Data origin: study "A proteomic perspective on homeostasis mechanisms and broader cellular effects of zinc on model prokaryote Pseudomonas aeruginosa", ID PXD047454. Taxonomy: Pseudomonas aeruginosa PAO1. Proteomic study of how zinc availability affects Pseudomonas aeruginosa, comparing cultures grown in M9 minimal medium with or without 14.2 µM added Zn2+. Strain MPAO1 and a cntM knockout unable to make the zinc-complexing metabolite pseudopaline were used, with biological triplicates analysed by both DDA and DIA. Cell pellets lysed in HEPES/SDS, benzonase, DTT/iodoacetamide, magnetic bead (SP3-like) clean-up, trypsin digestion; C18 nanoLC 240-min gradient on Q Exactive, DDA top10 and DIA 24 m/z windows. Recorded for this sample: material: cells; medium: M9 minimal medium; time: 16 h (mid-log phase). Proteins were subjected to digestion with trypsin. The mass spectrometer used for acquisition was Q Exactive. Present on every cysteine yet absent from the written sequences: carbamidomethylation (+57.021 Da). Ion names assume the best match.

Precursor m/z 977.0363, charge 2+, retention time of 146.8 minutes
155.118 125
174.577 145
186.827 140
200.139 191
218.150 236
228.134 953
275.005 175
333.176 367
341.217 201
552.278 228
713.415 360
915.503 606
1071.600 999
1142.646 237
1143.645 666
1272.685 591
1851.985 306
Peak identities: 218.150 y(2) +AK | 333.176 y(3) +D | 713.415 y(7) | 915.503 y(9) +TT | 1071.600 y(11) +GV | 1142.646 y(12) +A | 228.134 b(2) +LN | 341.217 b(3) +I | 552.278 b(6)-NH3 | 200.139 a(2)
Candidate peptides:
  LNIGNGLEAGVTTGPLIDAK (confidence 0.90)
Modifications: none
Elemental formula: C85H145N23O29
Theoretical neutral mass: 1952.0579 Da
Error: +0.1 ppm
Intensity explained: 67%
Protein match: Glutarate-semialdehyde dehydrogenase (davD, Q9I6M5)
Protein positions: 316-335
Taxon: Pseudomonas aeruginosa
Measured neutral mass: 1952.058 Da
Order taken from the database: L1-N2, G4-E8, G10-V11, G14-I17, A19-K20